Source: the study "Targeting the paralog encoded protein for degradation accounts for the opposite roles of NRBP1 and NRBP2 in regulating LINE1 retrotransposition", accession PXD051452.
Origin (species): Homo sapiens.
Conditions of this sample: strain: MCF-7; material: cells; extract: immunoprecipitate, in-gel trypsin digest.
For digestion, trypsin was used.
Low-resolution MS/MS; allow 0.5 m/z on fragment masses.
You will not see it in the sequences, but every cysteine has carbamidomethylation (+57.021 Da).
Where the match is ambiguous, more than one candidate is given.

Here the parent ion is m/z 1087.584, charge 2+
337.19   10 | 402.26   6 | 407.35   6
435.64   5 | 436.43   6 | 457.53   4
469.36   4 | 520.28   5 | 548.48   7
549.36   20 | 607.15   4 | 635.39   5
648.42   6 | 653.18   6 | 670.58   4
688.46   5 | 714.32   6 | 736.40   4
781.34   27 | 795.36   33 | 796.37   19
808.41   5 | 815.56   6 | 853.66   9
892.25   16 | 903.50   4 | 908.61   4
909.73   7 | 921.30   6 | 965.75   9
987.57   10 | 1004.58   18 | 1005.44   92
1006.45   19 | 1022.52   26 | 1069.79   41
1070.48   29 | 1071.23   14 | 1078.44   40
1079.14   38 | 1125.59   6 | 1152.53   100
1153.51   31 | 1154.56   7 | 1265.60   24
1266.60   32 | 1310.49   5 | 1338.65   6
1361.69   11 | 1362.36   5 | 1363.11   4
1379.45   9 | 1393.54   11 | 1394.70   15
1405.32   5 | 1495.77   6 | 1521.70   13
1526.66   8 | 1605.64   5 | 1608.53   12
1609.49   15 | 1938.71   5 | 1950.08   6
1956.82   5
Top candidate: QPQVLSQQLPFIFQSSQAK, probability 0.99
PTMs: none; Elemental formula: C99H156N26O29; Theoretical neutral mass: 2173.1532 Da; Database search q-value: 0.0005; Neutral mass: 2173.153 Da
Identified fragments:
520.28,y5
648.42,y6
795.36,y7
908.61,y8
1152.53,y10
1265.60,y11
1393.54,y12
1521.70,y13
653.18,b6
781.34,b7
1022.52,b9
1266.60,b11
1526.66,b13
1956.82,b17
688.46,y12-H2O^2
337.19,b3-NH3
549.36,b5-NH3
635.39,b6-H2O
892.25,b8-NH3
1004.58,b9-H2O
1005.44,b9-NH3
1361.69,b12-H2O
1078.44,precursor-H2O^2
796.37,y7 M+1
1006.45,b9-NH3 M+1
1153.51,y10 M+1